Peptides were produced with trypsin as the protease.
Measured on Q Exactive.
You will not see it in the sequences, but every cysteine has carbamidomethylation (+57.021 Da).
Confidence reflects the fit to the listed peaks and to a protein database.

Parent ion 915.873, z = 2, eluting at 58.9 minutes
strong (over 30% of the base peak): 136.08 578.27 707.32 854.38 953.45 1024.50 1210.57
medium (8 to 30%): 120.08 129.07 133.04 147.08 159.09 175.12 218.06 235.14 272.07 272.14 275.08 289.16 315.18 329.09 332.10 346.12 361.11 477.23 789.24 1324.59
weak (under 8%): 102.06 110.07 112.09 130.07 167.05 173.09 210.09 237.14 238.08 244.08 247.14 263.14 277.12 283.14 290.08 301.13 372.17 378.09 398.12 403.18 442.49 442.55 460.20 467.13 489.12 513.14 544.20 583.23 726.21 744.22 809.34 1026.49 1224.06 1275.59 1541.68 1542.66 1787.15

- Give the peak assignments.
  854.38 y8, 1024.50 y10, 953.45 y9, 578.27 y6, 1210.57 y11, 707.32 y7, 272.07 b2-H2O, 789.24 b6-H2O, 477.23 y5, 329.09 b3-H2O, 175.12 y1, 120.08 imm. F, 289.16 y3, 133.04 imm. C(cam), 332.10 int(GCN), 275.08 int(CN), 272.14 y3-NH3, 159.09 imm. W, 218.06 int(CG), 460.20 y5-NH3, 290.08 b2, 489.12 b4-H2O, 301.13 int(NW), 378.09 int(CGC), 277.12 int(FE), 247.14 int(VF), 112.09 imm. R-NH3, 102.06 a1, 403.18 y4-NH3, 372.17 int(NWA)

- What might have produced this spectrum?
  1. ECGCNWAVFETGMGGR [near certain]

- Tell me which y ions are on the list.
  y1, y3, y5, y6, y7, y8, y9, y10 and y11.